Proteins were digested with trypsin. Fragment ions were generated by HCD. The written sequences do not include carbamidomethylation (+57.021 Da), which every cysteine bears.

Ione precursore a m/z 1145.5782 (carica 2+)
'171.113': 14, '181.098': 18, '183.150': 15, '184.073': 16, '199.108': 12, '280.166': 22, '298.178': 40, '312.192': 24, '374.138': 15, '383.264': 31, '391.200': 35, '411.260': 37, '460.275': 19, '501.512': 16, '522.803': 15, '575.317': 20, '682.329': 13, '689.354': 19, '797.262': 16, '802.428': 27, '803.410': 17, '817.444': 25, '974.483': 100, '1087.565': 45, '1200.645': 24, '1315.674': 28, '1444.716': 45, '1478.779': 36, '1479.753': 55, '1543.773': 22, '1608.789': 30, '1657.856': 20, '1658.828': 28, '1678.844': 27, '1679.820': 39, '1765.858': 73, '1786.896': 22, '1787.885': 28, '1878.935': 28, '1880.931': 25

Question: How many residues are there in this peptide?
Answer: A total of 21 residues.

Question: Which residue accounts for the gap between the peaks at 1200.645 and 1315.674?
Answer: Here the gap is 115.029, a match for aspartate (D) with its residue mass of 115.027.

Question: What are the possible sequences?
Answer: FSVGIENVEDIIGDLNDALEK - high, 99%

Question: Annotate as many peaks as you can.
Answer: 391.200 is b4 | 460.275 is y4 | 689.354 is y6 | 802.428 is y7 | 974.483 is y9 | 1087.565 is y10 | 1200.645 is y11 | 1315.674 is y12 | 1444.716 is y13 | 1543.773 is y14 | 1657.856 is y15 | 1786.896 is y16 | 1787.885 is y16+i
Probable co-eluting peptide: IPTVISAEGQFSLELEGTELR, charge 2, m/z 1145.11; its peaks: 312.192 is b3 | 411.260 is b4 | 575.317 is y5 | 817.444 is y7 | 1765.858 is y16 | 1878.935 is y17